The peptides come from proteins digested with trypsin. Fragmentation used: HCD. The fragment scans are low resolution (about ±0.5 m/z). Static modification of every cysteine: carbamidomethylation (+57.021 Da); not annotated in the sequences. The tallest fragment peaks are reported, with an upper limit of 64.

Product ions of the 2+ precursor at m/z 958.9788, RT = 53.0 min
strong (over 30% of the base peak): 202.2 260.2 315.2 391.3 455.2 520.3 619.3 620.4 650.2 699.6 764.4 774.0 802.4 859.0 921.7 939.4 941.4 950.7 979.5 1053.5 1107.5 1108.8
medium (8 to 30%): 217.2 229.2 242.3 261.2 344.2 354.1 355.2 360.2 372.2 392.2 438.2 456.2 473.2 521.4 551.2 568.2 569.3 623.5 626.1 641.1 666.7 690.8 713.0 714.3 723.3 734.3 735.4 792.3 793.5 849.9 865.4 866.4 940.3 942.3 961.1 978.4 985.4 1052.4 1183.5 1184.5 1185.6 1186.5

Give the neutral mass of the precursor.
1915.943 Da, i.e. (m/z − 1.00728) × 2.

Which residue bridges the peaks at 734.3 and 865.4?
The interval measures 131.1 and matches methionine (M), residue mass 131.0.

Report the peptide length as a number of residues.
17 residues long.

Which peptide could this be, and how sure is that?
1) SNLGTLSHELMDVEMLK: 0.99

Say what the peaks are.
202.2: b2; 242.3: y2-H2O; 260.2: y2; 315.2: b3; 344.2: a4; 354.1: b4-H2O; 372.2: b4; 391.3: y3; 392.2: y3 13C; 455.2: b5-H2O; 473.2: b5; 520.3: y4; 521.4: y4 13C; 568.2: b6-H2O; 619.3: y5; 699.6: b13^2; 734.3: y6; 735.4: y6 13C; 792.3: b8-H2O; 865.4: y7; 939.4: b9; 940.3: b9 13C; 978.4: y8; 1052.4: b10; 1107.5: y9; 1183.5: b11

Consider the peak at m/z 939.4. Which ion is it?
The annotation at m/z 939.4 is b9, which stands for the first 9 residues (SNLGTLSHE), charge 1+.

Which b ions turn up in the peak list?
b2, b3, b4, b5, b9, b10, b11 and b13.

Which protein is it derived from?
Uncharacterized protein YvlB (yvlB, O34628), residues 309 to 325.

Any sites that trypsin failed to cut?
Zero missed sites.